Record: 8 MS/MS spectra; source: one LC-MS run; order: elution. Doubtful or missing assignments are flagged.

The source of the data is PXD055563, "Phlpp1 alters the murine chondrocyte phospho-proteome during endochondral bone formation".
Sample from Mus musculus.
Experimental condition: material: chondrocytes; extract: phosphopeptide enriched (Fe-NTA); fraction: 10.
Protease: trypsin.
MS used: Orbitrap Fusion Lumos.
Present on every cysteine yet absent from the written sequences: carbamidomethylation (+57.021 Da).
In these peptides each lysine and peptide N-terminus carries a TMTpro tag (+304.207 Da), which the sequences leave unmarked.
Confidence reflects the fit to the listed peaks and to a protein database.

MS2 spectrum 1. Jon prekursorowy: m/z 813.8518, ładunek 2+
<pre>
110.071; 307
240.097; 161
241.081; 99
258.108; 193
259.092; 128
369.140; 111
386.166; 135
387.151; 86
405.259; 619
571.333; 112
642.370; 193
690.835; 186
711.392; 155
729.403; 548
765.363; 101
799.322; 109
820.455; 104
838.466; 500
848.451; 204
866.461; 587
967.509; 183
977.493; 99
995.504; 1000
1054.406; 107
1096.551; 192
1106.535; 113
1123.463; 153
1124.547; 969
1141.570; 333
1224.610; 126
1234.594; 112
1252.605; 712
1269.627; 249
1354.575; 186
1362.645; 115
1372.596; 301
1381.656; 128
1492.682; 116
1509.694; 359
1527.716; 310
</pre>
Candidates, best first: {"TPSAS(ph)HEEQQE": "50%", "TPS(ph)ASHEEQQE": "25%", "T(ph)PSASHEEQQE": "15%"}
From protein: Small glutamine-rich tetratricopeptide repeat-containing protein alpha (Sgta, Q8BJU0)
What each peak is for the first candidate: 799.322 y6, 258.108 y2-H2O, 259.092 y2-NH3, 386.166 y3-H2O, 387.151 y3-NH3, 1123.463 y10-H3PO4, 1381.656 b10-H3PO4, 110.071 immonium H

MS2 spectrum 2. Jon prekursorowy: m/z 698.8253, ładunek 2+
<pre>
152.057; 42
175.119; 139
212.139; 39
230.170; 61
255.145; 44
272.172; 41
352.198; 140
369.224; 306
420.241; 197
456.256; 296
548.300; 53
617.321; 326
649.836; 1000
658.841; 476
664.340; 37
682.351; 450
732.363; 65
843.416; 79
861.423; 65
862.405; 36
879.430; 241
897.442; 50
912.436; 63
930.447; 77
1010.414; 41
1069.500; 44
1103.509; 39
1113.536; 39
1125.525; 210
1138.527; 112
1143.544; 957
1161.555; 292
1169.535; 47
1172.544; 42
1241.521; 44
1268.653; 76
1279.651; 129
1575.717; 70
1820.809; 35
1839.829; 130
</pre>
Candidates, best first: {"DQS(ph)PESPPR": "99%"}
Chemical formula: C49[13C]7H91N14[15N]2O23P
Explained intensity: 52%
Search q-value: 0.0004
From protein: Neuroendocrine secretory protein 55 (Gnas, Q9Z0F1)
Residues whose order the peaks leave open: P4-E5
What each peak is: 175.119 y1, 272.172 y2, 369.224 y3, 456.256 y4, 682.351 y6, 420.241 b1, 548.300 b2, 255.145 y2-NH3, 352.198 y3-NH3, 664.340 y6-H2O, 879.430 y8-H3PO4, 617.321 b3-H3PO4, 843.416 b5-H3PO4, 930.447 b6-H3PO4, 1010.414 b6-H2O, 649.836 precursor-H3PO4^2

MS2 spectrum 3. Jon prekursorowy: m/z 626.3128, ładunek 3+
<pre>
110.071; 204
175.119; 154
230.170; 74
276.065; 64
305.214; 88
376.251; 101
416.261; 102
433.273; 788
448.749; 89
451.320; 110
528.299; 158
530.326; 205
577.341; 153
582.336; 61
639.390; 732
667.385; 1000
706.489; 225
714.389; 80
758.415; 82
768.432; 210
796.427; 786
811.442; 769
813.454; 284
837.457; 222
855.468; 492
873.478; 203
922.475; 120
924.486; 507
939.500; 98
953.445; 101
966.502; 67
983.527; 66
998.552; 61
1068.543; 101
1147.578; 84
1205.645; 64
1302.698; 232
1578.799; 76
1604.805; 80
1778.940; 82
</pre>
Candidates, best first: {"AGPHEQPSATT(ph)LQR": "50%", "AGPHEQPSAT(ph)TLQR": "25%", "AGPHEQPS(ph)ATTLQR": "20%"}
From protein: Protein MTSS 2 (Mtss2, Q6P9S0)
What each peak is for the first candidate: 175.119 y1, 416.261 y3, 953.445 y8, 376.251 b1, 433.273 b2, 530.326 b3, 667.385 b4, 796.427 b5, 924.486 b6, 758.415 y7-H3PO4, 855.468 y8-H3PO4, 983.527 y9-H3PO4, 639.390 a4, 768.432 a5, 110.071 immonium H, 305.214 cleaved tag

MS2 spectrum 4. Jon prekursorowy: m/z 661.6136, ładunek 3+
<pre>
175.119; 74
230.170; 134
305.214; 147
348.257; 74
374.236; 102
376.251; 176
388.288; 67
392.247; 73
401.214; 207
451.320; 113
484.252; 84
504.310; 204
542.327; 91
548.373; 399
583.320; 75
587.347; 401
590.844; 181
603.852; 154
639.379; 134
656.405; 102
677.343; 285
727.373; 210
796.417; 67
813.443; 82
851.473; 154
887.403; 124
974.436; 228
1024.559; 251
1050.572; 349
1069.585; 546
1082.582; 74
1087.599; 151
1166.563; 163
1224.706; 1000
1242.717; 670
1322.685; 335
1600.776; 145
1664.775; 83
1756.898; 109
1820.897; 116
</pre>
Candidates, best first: {"AQT(ph)PESCGSVT(ph)PER": "98%"}
Chemical formula: C68[13C]7H126N20[15N]2O34P2S
Explained intensity: 26%
From protein: Filamin A-interacting protein 1-like (Filip1l, Q6P6L0)
Residues whose order the peaks leave open: T3-T11, P12-E13
What each peak is: 175.119 y1, 401.214 y3, 376.251 b1, 504.310 b2, 484.252 y4-H3PO4, 583.320 y5-H3PO4, 727.373 y7-H3PO4, 887.403 y8-H3PO4, 974.436 y9-H3PO4, 587.347 b3-H3PO4, 813.443 b5-H3PO4, 348.257 a1, 305.214 cleaved tag

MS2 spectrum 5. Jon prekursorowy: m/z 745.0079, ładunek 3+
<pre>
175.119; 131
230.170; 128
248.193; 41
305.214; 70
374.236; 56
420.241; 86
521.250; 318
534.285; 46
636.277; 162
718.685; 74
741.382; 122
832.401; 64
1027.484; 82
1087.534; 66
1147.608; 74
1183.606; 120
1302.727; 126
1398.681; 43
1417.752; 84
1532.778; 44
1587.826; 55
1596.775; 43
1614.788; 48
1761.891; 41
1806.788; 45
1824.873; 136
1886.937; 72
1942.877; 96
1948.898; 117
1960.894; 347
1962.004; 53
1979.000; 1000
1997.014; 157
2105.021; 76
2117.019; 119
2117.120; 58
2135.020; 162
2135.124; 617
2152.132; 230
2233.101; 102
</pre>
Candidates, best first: {"DNS(ph)SFDKDDSQMR": "50%", "DNSS(ph)FDKDDSQMR": "45%"}
From protein: R3H domain containing 1 (R3hdm1, E9Q9Q2)
What each peak is for the first candidate: 175.119 y1, 521.250 y4, 636.277 y5, 1183.606 y7, 420.241 b1, 534.285 b2, 1614.788 b9-H3PO4, 305.214 cleaved tag

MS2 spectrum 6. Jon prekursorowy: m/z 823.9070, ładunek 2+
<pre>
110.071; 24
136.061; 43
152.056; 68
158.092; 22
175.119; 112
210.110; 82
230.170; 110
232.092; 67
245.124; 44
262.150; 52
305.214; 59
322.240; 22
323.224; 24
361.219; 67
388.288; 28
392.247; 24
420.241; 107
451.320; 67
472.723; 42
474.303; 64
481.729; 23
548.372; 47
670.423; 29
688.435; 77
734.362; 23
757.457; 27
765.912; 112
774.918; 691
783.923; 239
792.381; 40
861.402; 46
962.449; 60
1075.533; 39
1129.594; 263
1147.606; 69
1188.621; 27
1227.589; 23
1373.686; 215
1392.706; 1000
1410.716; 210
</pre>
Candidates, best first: {"DGGSGNS(ph)TIIVSR": "95%"}
Chemical formula: C58[13C]7H113N18[15N]2O27P
Explained intensity: 42%
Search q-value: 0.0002
From protein: E3 ubiquitin-protein ligase HUWE1 (Huwe1, Q7TMY8)
Residues whose order the peaks leave open: G2-N6, T8-I9
What each peak is: 175.119 y1, 262.150 y2, 361.219 y3, 474.303 y4, 688.435 y6, 420.241 b1, 792.381 b6, 158.092 y1-NH3, 245.124 y2-NH3, 670.423 y6-H2O, 757.457 y7-H3PO4, 1129.594 y12-H3PO4, 861.402 b7-H3PO4, 962.449 b8-H3PO4, 1075.533 b9-H3PO4, 1188.621 b10-H3PO4, 392.247 a1, 774.918 precursor-H3PO4^2, 305.214 cleaved tag

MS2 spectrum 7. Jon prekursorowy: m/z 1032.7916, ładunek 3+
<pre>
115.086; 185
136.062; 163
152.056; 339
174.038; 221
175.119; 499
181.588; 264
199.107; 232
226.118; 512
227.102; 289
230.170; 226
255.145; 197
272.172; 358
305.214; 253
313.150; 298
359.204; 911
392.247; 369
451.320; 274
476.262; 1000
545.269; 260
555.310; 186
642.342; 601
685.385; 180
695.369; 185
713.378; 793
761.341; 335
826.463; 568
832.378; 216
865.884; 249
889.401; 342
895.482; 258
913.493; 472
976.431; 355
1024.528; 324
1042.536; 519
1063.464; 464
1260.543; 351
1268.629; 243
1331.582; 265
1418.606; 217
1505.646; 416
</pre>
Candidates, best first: {"SYSALSEPEPQSSAS(ph)QSSGASEADSPR": "90%"}
Chemical formula: C117[13C]7H196N33[15N]2O55P
Explained intensity: 81%
From protein: Mediator of DNA damage checkpoint protein 1 (Mdc1, Q5PSV9)
Residues whose order the peaks leave open: P8-E9, P10-Q16, S21-E22, A23-D24
What each peak is: 175.119 y1, 272.172 y2, 359.204 y3, 545.269 y5, 761.341 y7, 832.378 y8, 889.401 y9, 976.431 y10, 1063.464 y11, 392.247 b1, 555.310 b2, 642.342 b3, 713.378 b4, 826.463 b5, 913.493 b6, 1042.536 b7, 1268.629 b9, 255.145 y2-NH3, 1260.543 y13-H3PO4, 1331.582 y14-H3PO4, 1418.606 y15-H3PO4, 1505.646 y16-H3PO4, 865.884 y18-H3PO4^2, 695.369 b4-H2O, 895.482 b6-H2O, 1024.528 b7-H2O, 685.385 a4, 199.107 internal EP-CO, 226.118 internal PQ, 227.102 internal EP, 313.150 internal PQS, 305.214 cleaved tag

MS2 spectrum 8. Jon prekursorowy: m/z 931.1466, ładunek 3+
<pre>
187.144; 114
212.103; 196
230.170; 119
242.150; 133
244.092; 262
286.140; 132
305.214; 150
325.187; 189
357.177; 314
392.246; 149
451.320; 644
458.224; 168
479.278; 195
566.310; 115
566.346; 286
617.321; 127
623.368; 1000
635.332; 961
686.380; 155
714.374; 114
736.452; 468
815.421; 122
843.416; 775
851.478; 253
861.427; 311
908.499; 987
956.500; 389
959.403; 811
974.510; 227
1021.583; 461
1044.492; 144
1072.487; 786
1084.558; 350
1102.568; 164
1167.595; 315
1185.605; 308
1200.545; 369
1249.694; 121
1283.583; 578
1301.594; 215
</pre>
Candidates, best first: {"SSSS(ph)PELQTLQDILGDLGDK": "98%"}
Chemical formula: C104[13C]14H198N25[15N]4O45P
Explained intensity: 76%
From protein: Tuberin (Tsc2, Q61037)
Residues whose order the peaks leave open: S4-E6, L10-Q11, D12-I13
What each peak is: 451.320 y1, 566.346 y2, 623.368 y3, 736.452 y4, 851.478 y5, 908.499 y6, 1021.583 y7, 1249.694 y9, 392.246 b1, 479.278 b2, 566.310 b3, 959.403 b6, 1072.487 b7, 1200.545 b8, 1301.594 b9, 635.332 b4-H3PO4, 861.427 b6-H3PO4, 974.510 b7-H3PO4, 1102.568 b8-H3PO4, 1283.583 b9-H2O, 1044.492 a7, 242.150 internal LQ, 244.092 internal QD, 286.140 internal LGD, 357.177 internal LQD, 458.224 internal TLQD, 305.214 cleaved tag